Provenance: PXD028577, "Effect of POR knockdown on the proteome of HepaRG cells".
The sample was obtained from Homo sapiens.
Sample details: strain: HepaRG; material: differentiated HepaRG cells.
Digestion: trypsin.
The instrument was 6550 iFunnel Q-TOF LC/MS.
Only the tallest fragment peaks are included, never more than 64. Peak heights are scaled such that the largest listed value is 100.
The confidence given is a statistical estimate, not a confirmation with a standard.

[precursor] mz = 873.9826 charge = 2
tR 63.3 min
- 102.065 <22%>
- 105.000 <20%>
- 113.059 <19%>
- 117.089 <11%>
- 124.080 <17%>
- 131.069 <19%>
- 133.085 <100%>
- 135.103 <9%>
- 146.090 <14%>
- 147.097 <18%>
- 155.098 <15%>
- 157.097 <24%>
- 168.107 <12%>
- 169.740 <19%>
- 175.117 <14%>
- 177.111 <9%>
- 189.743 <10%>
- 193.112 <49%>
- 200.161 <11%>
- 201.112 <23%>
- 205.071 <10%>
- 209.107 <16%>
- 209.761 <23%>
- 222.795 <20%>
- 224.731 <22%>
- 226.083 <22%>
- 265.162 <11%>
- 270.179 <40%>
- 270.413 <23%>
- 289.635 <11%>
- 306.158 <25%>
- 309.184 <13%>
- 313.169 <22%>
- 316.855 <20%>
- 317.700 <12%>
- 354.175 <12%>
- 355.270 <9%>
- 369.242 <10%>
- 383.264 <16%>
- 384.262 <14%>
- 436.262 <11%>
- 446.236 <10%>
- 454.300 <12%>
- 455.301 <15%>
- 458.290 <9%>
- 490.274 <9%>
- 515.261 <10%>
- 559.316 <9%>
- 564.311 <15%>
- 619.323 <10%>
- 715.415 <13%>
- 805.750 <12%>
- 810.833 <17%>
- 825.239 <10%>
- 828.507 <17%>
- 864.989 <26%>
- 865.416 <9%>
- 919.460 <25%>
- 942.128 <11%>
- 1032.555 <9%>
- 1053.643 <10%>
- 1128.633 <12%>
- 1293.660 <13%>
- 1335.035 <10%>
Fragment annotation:
m/z 175.117: y1 +R
m/z 306.158: y2 +M
m/z 490.274: y4 +AL
m/z 619.323: y5 +E
m/z 919.460: y8 +AQT
m/z 1032.555: y9 +L
m/z 1293.660: y11 +NF
m/z 157.097: b1 +(carb)-I
m/z 270.179: b2 +L
m/z 383.264: b3 +L
m/z 454.300: b4 +A
m/z 715.415: b6 +NF
m/z 828.507: b7 +L
m/z 1128.633: b10 +AQT
m/z 355.270: a3
m/z 864.989: precursor-18(2+)
m/z 446.236: internal LANF
Best candidate: (carb)-ILLANFLAQTEALMR (0.90)
Chemical formula: C78H131N21O22S
Precursor mass error: +0.5 ppm
Share of listed intensity explained: 26%
Bonds covered: 10 of 14
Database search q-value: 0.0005
Protein match: Glucose-6-phosphate isomerase (GPI, P06744)
Stretches of unproven order: N5-F6, A8-T10, A12-L13